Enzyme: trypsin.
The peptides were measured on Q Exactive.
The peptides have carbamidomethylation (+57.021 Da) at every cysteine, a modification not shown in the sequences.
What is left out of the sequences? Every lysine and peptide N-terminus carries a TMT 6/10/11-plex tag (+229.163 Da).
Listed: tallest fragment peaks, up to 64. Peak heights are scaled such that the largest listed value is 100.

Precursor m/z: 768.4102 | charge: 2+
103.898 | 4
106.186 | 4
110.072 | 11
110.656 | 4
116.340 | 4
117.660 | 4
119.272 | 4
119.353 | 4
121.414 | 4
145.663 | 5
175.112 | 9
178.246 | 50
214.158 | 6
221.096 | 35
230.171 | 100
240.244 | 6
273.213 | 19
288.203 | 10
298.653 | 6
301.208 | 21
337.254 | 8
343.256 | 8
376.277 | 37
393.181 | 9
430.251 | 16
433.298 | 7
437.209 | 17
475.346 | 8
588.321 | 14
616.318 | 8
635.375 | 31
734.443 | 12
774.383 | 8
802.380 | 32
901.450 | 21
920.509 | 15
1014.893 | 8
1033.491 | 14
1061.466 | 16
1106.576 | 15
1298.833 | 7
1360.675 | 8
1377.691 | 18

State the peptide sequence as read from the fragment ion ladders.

The precursor has m/z 768.4102 and charge 2+, which gives a neutral mass of 1534.806 Da.

Take water plus a proton (19.018) as the start and read the y series from the C-terminus:
y1 376.277: +357.259 = K(+229.16)
y2 475.346: +99.069 = V
y3 635.375: +160.029 = C(+57.02)
y4 734.443: +99.068 = V
y(n) 920.509: +186.066 = a gap consistent with W, or A + D, or E + G
y(n) 1106.576: +186.067 = a gap consistent with W, or A + D, or E + G
MH+ minus the last y ion: 429.24 = a gap consistent with A + E, after taking off the terminal +229.16

The b series is read from the N-terminus and starts from a proton (1.007):
b1 301.208: +300.201 = A with the terminal +229.16
b2 430.251: +129.043 = E
b(n) 616.318: +186.067 = a gap consistent with W, or A + D, or E + G
b(n) 802.380: +186.062 = a gap consistent with W, or A + D, or E + G
b(n) 901.450: +99.070 = V
Spacing between the final b ion and MH+ minus water: 616.35 = a gap, left open

What the steps support is AE{186.067}{186.062}VCVK; they leave the rest open.

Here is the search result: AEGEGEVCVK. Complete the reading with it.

186.067: GE, 186.064 by calculation
186.062: GE, 186.064 by calculation
Total: 1534.807 Da calculated, 1534.806 Da from the precursor.

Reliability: very high
What each peak is:
230.171 → whole tag
273.213 → a1
301.208 → b1
376.277 → y1
430.251 → b2
475.346 → y2
588.321 → a4
616.318 → b4
635.375 → y3
734.443 → y4
774.383 → a6
802.380 → b6
901.450 → b7
920.509 → y6
1106.576 → y8